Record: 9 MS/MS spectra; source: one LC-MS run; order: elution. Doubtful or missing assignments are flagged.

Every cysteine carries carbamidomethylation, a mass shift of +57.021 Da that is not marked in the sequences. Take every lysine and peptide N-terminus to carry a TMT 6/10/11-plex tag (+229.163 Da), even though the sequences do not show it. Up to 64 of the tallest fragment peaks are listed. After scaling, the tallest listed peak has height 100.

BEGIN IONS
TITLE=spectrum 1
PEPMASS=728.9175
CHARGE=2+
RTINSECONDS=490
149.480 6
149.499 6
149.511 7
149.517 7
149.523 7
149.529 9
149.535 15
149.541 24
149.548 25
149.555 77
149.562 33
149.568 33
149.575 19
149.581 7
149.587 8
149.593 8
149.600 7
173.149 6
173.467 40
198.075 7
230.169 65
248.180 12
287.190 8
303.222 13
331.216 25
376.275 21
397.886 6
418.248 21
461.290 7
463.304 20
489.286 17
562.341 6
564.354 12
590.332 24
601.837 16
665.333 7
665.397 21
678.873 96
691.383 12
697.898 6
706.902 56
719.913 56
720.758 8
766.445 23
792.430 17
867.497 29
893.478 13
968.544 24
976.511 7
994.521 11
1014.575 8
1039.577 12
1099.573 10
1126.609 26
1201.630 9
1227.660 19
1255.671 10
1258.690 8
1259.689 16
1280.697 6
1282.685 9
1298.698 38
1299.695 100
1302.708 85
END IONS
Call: TSATTTTTSK (confidence 99%)
Chemical formula: C55[13C]8H111N13[15N]2O23 | Calculated monoisotopic mass: 1455.8186 Da | Protein: Thioredoxin-like protein (CTHT_0057850, G0SCN4) | Location: 194-203 | Observed mass: 1455.820 Da
Annotation: 376.275 y1 +K, 463.304 y2 +S, 564.354 y3 +T, 665.397 y4 +T, 766.445 y5 +T, 867.497 y6 +T, 968.544 y7 +T, 1039.577 y8 +A, 1126.609 y9 +S, 331.216 b1 +T, 418.248 b2 +S, 489.286 b3 +A, 590.332 b4 +T, 691.383 b5 +T, 792.430 b6 +T, 893.478 b7 +T, 994.521 b8 +T, 976.511 b8-H2O, 303.222 a1, 461.290 a3, 562.341 a4, 719.913 precursor-H2O^2, 230.169 whole tag

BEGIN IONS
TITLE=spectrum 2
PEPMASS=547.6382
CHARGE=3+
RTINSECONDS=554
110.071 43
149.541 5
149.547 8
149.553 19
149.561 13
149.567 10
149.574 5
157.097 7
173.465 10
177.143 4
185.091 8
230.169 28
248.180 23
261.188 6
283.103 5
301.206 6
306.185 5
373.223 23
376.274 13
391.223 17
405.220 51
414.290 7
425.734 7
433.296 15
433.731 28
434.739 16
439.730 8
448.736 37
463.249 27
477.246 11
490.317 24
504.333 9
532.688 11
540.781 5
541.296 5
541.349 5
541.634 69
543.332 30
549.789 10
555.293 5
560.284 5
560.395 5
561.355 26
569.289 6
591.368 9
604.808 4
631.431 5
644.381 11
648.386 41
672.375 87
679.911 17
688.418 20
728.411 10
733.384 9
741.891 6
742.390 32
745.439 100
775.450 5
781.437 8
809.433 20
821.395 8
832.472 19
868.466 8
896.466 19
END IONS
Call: no confident match
Observed mass: 1639.893 Da

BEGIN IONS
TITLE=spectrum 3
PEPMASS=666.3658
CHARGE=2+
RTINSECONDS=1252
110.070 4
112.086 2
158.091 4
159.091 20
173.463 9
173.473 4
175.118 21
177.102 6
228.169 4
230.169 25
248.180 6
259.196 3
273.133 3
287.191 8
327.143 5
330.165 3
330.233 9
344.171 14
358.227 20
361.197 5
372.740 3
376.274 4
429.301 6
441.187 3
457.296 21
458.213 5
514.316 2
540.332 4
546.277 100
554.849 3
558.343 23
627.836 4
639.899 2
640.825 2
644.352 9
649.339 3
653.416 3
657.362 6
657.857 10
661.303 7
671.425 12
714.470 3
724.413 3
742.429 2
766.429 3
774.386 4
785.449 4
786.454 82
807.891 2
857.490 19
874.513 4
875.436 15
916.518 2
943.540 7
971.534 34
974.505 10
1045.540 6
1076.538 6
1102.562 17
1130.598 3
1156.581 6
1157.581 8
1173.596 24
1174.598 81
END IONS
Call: GAVTIDANWR (confidence 99%)
Chemical formula: C56[13C]4H95N16[15N]O17 | Calculated monoisotopic mass: 1330.7196 Da | Protein: Glucanase (CTHT_0031000, G0S477) | Location: 48-57 | Observed mass: 1330.717 Da
Annotation: 175.118 y1 +R, 361.197 y2 +W, 546.277 y4 +AN, 661.303 y5 +D, 774.386 y6 +I, 875.436 y7 +T, 974.505 y8 +V, 1045.540 y9 +A, 287.191 b1 +G, 358.227 b2 +A, 457.296 b3 +V, 558.343 b4 +T, 671.425 b5 +I, 786.454 b6 +D, 857.490 b7 +A, 971.534 b8 +N, 158.091 y1-NH3, 344.171 y2-NH3, 458.213 y3-NH3, 540.332 b4-H2O, 653.416 b5-H2O, 259.196 a1, 330.233 a2, 429.301 a3, 943.540 a8, 657.362 precursor-H2O^2, 657.857 precursor-NH3^2, 330.165 internal-TID, 112.086 imm R-NH3, 159.091 imm W, 230.169 whole tag

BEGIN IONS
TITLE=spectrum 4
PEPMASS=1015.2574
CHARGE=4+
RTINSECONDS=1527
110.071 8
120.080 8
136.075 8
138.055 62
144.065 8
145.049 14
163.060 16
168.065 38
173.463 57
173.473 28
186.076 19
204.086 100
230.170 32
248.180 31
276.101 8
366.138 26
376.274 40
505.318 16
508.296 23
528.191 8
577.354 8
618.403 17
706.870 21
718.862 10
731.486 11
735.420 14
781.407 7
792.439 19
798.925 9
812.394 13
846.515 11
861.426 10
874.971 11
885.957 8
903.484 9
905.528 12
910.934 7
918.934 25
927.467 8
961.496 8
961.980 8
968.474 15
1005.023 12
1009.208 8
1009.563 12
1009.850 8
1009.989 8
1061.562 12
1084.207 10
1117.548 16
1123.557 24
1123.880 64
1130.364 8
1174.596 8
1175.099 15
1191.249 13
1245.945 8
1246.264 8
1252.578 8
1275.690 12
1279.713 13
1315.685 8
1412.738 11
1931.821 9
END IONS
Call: VGQNQGN[Deamidated]GHSQVGEVDVTNTGPNSGIGVNYDIIEK at M+2 (confidence 70%) or VGQN[Deamidated]QGNGHSQVGEVDVTNTGPNSGIGVNYDIIEK at M+2 (confidence 10%)
Protein: NmrA-like domain-containing protein (CTHT_0062230, G0SE31) | Location: 79-113 | Observed mass: 4057.000 Da (M+2 peak)
Annotation, assuming the first: 376.274 y1 +K, 505.318 y2 +E, 618.403 y3 +I, 731.486 y4 +I, 846.515 y5 +D, 1009.563 y6 +Y, 1279.713 y9 +GVN, 718.862 b12^2, 861.426 b15^2 +GEV, 918.934 b16^2 +D, 968.474 b17^2 +V, 1009.989 b18-H2O^2, 1117.548 b20-H2O^2, 110.071 imm H, 136.075 imm Y, 230.170 whole tag

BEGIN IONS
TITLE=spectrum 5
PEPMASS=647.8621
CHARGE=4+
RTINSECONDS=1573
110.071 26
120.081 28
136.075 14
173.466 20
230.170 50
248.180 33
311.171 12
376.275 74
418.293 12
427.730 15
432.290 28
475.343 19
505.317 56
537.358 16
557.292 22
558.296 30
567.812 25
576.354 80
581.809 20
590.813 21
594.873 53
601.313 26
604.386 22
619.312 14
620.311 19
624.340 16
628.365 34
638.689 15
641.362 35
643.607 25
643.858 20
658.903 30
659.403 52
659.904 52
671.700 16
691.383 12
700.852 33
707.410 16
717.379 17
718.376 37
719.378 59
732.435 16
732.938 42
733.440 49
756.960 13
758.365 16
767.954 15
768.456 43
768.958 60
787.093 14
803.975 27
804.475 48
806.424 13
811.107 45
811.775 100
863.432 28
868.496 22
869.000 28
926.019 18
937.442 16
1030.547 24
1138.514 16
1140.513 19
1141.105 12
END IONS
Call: LKYPLDQFAAENAAAEK with a sodium ion in place of a proton (+21.982 Da); the site is not settled (confidence 90%)
Protein: 4-aminobutyrate aminotransferase (CTHT_0025770, G0S677) | Location: 261-277 | Observed mass: 2587.419 Da
Annotation: 376.275 y1 +K, 505.317 y2 +E, 576.354 y3 +A, 700.852 y11^2, 758.365 y12^2 +D, 863.432 y14^2 +PL, 432.290 b3^2 +LKY, 537.358 b5^2 +PL, 594.873 b6^2 +D, 658.903 b7^2 +Q, 732.435 b8^2 +F, 767.954 b9^2 +A, 643.607 precursor-NH3^4, 120.081 imm F, 136.075 imm Y, 230.170 whole tag, 643.858 precursor-NH3^4+i

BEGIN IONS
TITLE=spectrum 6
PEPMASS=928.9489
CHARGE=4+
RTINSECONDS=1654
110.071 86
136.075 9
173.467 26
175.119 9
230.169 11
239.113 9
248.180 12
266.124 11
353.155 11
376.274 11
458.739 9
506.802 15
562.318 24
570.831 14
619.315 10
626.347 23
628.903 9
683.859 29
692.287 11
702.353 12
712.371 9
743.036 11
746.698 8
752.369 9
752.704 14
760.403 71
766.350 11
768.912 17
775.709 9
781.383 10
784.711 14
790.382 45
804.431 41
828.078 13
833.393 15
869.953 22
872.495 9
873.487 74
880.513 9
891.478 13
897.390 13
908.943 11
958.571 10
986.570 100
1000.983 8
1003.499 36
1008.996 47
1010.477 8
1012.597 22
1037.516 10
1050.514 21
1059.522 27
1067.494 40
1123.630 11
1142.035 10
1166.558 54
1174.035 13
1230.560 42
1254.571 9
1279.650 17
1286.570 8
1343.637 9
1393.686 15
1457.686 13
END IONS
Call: TVNTDLIHQN[Deamidated]GLAMYDTHNIYGLMM[Oxidation]SQQTR at M+1 (confidence 90%)
Chemical formula: C155[13C]4H252N43[15N]O52S3 | Calculated monoisotopic mass: 3710.7694 Da | Protein: Probable alpha/beta-glucosidase agdC (CTHT_0050770, G0SD45) | Location: 558-587 | Observed mass: 3711.766 Da (M+1 peak)
Annotation: 175.119 y1 +R, 619.315 y5, 766.350 y6 +M[Oxidation], 897.390 y7 +M, 1010.477 y8 +L, 1067.494 y9 +G, 1230.560 y10 +Y, 1343.637 y11 +I, 1457.686 y12 +N, 760.403 b5, 873.487 b6 +L, 986.570 b7 +I, 1123.630 b8 +H, 562.318 b8^2, 626.347 b9^2 +Q, 683.859 b10^2 +N[Deamidated], 712.371 b11^2 +G, 768.912 b12^2 +L, 804.431 b13^2 +A, 869.953 b14^2 +M, 1008.996 b16^2 +YD, 1059.522 b17^2 +T, 752.369 b18^3 +H, 790.382 b19^3 +N, 828.078 b20^3 +I, 702.353 y6-CH4SO, 833.393 y7-CH4SO, 1003.499 y9-CH4SO, 1166.558 y10-CH4SO, 1279.650 y11-CH4SO, 1393.686 y12-CH4SO, 1286.570 y22-NH3^2, 1050.514 b17-H2O^2, 958.571 a7, 239.113 internal-TH, 266.124 internal-HQ, 353.155 internal-THN, 110.071 imm H, 136.075 imm Y, 230.169 whole tag, 752.704 b18^3+i

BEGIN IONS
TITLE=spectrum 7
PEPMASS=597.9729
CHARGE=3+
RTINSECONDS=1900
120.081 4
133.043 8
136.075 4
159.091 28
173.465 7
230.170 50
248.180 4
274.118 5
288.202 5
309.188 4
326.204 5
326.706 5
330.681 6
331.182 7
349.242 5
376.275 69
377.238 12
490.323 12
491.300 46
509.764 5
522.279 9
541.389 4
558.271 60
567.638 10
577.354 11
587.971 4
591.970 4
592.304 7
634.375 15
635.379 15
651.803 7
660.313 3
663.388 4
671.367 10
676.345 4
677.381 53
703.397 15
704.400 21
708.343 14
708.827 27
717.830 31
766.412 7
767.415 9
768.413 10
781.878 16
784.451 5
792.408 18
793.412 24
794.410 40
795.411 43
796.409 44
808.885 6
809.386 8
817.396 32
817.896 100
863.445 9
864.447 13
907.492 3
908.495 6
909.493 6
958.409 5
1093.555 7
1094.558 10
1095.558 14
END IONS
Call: FLSGCIADWDK with a sodium ion in place of a proton (+21.982 Da) (unlocalised) (confidence 90%)
Protein: Methyltransferase-like protein (CTHT_0029030, G0S816) | Location: 185-195 | Observed mass: 1790.897 Da
Annotation: 376.275 y1 +K, 491.300 y2 +D, 677.381 y3 +W, 651.803 y9^2, 708.343 y10^2 +L, 377.238 b1 +F, 490.323 b2 +L, 577.354 b3 +S, 634.375 b4 +G, 794.410 b5 +C, 907.492 b6 +I, 330.681 y3-NH3^2, 349.242 a1, 766.412 a5, 591.970 precursor-H2O^3, 592.304 precursor-NH3^3, 120.081 imm F, 133.043 imm C(cam), 159.091 imm W, 230.170 whole tag

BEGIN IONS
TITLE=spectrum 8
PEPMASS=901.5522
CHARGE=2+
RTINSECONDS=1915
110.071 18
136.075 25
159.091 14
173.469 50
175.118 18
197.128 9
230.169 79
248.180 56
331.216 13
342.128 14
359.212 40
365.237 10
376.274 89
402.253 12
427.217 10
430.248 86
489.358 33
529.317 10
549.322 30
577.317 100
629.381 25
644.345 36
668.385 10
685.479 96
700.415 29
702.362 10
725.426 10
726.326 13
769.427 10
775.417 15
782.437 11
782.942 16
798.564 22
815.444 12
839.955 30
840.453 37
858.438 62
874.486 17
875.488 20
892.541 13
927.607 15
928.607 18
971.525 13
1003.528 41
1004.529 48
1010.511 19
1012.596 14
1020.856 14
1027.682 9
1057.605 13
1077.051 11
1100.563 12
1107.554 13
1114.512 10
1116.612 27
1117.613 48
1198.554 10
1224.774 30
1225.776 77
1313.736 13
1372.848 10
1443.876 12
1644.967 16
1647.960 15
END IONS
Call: EAFPTVELPVIK at M+1 (confidence 90%)
Chemical formula: C80[13C]8H143N15[15N]2O22 | Calculated monoisotopic mass: 1800.0803 Da | Protein: Cyclin dependent-like protein (CTHT_0002560, G0RZD3) | Location: 79-90 | Observed mass: 1801.090 Da (M+1 peak)
Annotation: 376.274 y1 +K, 489.358 y2 +I, 685.479 y4 +PV, 798.564 y5 +L, 927.607 y6 +E, 1224.774 y9 +PTV, 359.212 b1 +E, 430.248 b2 +A, 577.317 b3 +F, 775.417 b5 +PT, 874.486 b6 +V, 1003.528 b7 +E, 1116.612 b8 +L, 331.216 a1, 402.253 a2, 549.322 a3, 892.541 precursor-NH3^2, 427.217 internal-PTVE, 230.169 whole tag, 875.488 b6+i, 928.607 y6+i, 1004.529 b7+i, 1117.613 b8+i, 1225.776 y9+i

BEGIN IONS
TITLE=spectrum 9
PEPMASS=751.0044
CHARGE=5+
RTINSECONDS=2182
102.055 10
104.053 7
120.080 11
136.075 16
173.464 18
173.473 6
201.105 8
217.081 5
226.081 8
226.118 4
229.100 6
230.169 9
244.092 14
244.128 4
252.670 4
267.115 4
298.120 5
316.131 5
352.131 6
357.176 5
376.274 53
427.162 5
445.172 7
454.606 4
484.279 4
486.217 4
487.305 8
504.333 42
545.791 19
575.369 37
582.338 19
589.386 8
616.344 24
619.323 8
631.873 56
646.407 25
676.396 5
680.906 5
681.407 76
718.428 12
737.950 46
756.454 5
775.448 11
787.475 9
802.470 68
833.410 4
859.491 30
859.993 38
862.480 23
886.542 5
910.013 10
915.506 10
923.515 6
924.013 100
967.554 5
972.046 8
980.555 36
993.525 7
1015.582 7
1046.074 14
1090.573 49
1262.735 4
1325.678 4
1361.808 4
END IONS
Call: AAIRDPNPVVVLENELM[Oxidation]YGVSFPMSEAAQK at M+1 (confidence 90%)
Chemical formula: C161[13C]8H271N39[15N]2O50S2 | Calculated monoisotopic mass: 3748.9574 Da | Protein: Pyruvate dehydrogenase E1 component subunit beta, mitochondrial (CTHT_0006350, G0RYE0) | Location: 212-241 | Observed mass: 3749.986 Da (M+1 peak)
Annotation: 376.274 y1 +K, 504.333 y2 +Q, 252.670 y2^2, 575.369 y3 +A, 646.407 y4 +A, 775.448 y5 +E, 862.480 y6 +S, 993.525 y7 +M, 1090.573 y8 +P, 545.791 y8^2, 619.323 y9^2 +F, 756.454 b5, 967.554 b7 +PN, 484.279 b7^2, 582.338 b9^2 +PV, 1262.735 b10 +V, 631.873 b10^2, 1361.808 b11 +V, 681.407 b11^2, 737.950 b12^2 +L, 802.470 b13^2 +E, 859.491 b14^2 +N, 924.013 b15^2 +E, 980.555 b16^2 +L, 487.305 y2-NH3, 915.506 b15-NH3^2, 972.046 b16-NH3^2, 201.105 internal-PM-CO, 217.081 internal-SE, 226.081 internal-EN-H2O, 226.118 internal-GVS-H2O, 229.100 internal-PM, 244.092 internal-EN, 244.128 internal-GVS, 298.120 internal-PMS-H2O, 316.131 internal-PMS, 357.176 internal-LEN, 445.172 internal-PMSE, 486.217 internal-LENE, 102.055 imm E, 104.053 imm M, 120.080 imm F, 136.075 imm Y, 230.169 whole tag, 859.993 b14^2+i

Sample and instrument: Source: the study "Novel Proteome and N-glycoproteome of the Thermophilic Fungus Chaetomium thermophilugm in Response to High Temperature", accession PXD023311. The sample under study is from Thermochaetoides thermophila. Sample details: strain: CGMCC 3.17990; material: mycelium; medium: CCM medium; time: 3 days growth; temperature: 30, 50 and 55 °C mixed in one TMT set; fraction: 8. The proteins were cleaved with trypsin. Instrument = Q Exactive Plus; fragmentation = HCD.